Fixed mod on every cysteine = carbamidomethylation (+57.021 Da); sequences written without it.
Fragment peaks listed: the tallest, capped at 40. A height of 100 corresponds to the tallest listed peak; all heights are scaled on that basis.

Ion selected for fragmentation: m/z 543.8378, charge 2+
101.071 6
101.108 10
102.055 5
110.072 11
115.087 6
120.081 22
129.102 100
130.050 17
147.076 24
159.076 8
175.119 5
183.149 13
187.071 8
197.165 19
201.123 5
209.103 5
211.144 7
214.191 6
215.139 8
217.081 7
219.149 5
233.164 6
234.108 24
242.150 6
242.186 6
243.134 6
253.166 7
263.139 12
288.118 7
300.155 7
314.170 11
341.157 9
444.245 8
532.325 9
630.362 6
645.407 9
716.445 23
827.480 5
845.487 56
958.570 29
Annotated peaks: 101.108 a1 | 102.055 E immonium | 120.081 F immonium | 214.191 a2 | 242.186 b2 | 263.139 y2 | 314.170 int. IEA | 532.325 y4 | 645.407 y5 | 716.445 y6 | 827.480 y7-H2O | 845.487 y7 | 958.570 y8
Peptide call: KIEAIIRPF - 0.99
Monoisotopic mass: 1085.6597 Da; Source protein: Nitrogen regulatory protein P-II (glnB, P0A3F4); Protein positions: 3-11; Taxon: Synechococcus elongatus; Observed mass: 1085.661 Da; Stretches of unproven order: I6-R7, P8-F9

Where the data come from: Organism of origin: Synechococcus elongatus PCC 7942 = FACHB-805. Proteins were cut into peptides with trypsin. Spectra from Q Exactive.